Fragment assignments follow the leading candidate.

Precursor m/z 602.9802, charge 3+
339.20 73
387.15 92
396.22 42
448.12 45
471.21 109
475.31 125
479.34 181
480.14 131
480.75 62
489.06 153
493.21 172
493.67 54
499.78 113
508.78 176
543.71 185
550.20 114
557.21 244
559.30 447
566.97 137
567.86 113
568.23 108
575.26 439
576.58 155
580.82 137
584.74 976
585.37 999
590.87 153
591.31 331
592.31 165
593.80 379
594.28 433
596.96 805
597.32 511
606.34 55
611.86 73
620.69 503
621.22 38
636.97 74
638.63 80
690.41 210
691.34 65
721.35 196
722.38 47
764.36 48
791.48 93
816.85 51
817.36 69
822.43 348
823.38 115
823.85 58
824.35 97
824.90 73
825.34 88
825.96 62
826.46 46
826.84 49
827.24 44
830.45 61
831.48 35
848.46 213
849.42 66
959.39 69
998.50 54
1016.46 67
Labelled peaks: 606.34 -> y6, 721.35 -> y7, 822.43 -> y8, 959.39 -> y9, 1016.46 -> y10, 508.78 -> y10^2, 559.30 -> y11^2, 591.31 -> b4, 690.41 -> b5, 791.48 -> b6, 848.46 -> b7, 493.21 -> b8^2, 543.71 -> b9^2, 636.97 -> b11^2, 816.85 -> b15^2, 499.78 -> y10-H2O^2, 830.45 -> b7-H2O, 764.36 -> b14-H2O^2, 596.96 -> parent-H2O^3, 592.31 -> b4 isotope, 691.34 -> b5 isotope, 722.38 -> y7 isotope, 823.38 -> y8 isotope, 831.48 -> b7-H2O isotope, 849.42 -> b7 isotope
Likeliest peptide: [+304.2071]-ASGAVTGHTDASSVSR (secure)
Modified residues: a TMTpro tag on the N-terminus
Molecular formula: C67[13C]7H124N22[15N]2O28
Calculated mass: 1805.9192 Da
Mass error: -0.3 ppm
Intensity explained: 37%
Cleavages seen: 9 of 15
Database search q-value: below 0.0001
Protein: AB hydrolase-1 domain-containing protein (KY5_7296, A0A291QLG4)
Order taken from the database: A1-A4, S12-S15

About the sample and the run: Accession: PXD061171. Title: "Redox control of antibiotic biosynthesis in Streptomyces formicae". Sample source (organism): Streptomyces formicae. Conditions of this sample: material: whole-cell biomass; medium: SFM agar; time: 5 days growth. The protease here was trypsin. MS/MS on Orbitrap Eclipse, fragmentation by CID. Fragment m/z values are accurate only to about 0.5.